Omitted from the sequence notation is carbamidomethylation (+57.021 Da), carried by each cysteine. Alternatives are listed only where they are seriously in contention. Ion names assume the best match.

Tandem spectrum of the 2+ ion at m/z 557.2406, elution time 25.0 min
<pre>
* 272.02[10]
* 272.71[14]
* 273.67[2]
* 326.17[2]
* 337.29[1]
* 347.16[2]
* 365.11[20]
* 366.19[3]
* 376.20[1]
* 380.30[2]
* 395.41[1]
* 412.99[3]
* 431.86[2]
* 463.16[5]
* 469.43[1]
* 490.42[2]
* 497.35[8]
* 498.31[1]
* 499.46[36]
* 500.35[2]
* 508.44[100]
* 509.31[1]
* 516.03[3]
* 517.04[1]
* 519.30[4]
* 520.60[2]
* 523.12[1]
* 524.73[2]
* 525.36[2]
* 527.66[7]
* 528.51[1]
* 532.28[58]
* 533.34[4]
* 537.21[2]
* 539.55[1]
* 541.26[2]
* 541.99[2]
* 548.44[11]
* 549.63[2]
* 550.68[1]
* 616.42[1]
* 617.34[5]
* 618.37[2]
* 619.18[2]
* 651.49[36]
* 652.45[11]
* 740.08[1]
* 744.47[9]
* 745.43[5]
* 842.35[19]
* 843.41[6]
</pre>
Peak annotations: 272.02 (y2); 497.35 (y4); 651.49 (y6); 463.16 (b4); 617.34 (b6); 842.35 (b8); 365.11 (b4-H3PO4); 519.30 (b6-H3PO4); 744.47 (b8-H3PO4); 508.44 (prec-H3PO4++); 548.44 (prec-H2O++); 366.19 (b4-H3PO4 13C); 498.31 (y4 13C); 618.37 (b6 13C); 652.45 (y6 13C); 745.43 (b8-H3PO4 13C); 843.41 (b8 13C)
Candidate peptides:
  [-17.0265]-QPS[+79.9663]SPGPQPR	more likely than not
  [-17.0265]-QPSS[+79.9663]PGPQPR	less likely
Organism: Mus musculus
Measured neutral mass: 1112.467 Da

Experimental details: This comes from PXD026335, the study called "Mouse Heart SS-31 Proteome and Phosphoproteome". The biological material was derived from Mus musculus. Experimental condition: material: heart; extract: phosphopeptide enrichment (Fe-IMAC); method: LTQ Orbitrap Velos, CID ion trap MS/MS. enzyme=trypsin. The peptide ions were fragmented by CID. Fragment tolerance: 0.5 m/z.